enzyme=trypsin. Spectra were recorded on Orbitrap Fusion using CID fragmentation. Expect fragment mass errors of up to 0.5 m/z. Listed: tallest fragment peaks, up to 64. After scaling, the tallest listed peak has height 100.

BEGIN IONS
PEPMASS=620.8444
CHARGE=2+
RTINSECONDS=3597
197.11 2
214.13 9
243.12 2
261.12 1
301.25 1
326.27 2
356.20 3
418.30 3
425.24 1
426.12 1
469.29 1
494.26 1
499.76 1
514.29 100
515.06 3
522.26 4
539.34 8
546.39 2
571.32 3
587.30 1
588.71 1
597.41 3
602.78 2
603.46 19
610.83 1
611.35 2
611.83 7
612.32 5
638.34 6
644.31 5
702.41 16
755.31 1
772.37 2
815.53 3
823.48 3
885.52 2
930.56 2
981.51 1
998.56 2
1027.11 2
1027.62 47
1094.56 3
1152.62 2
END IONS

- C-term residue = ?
  Lysine, i.e. K.

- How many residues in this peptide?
  Peptide length = 12 residues.

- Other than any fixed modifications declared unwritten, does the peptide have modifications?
  Nope.

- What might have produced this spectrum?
  1) VNPDIVGQSALK (99%)

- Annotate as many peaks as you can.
  b2-NH3+ (197.11), b2+ (214.13), y4+ (418.30), y10++ (514.29), b5-NH3+ (522.26), b5+ (539.34), y5+ (546.39), y11++ (571.32), y6+ (603.46), p-H2O++ (611.83), b6+ (638.34), y7+ (702.41), y8+ (815.53), b8+ (823.48), b10+ (981.51), y10+ (1027.62), b11+ (1094.56)

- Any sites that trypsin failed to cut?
  It has none.

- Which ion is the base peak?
  At m/z 514.29 the ion is y10++, which denotes the last 10 residues (PDIVGQSALK), charge 2+.

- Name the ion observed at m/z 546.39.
  For m/z 546.39, the assignment is y5+: the last 5 residues (QSALK), charge 1+.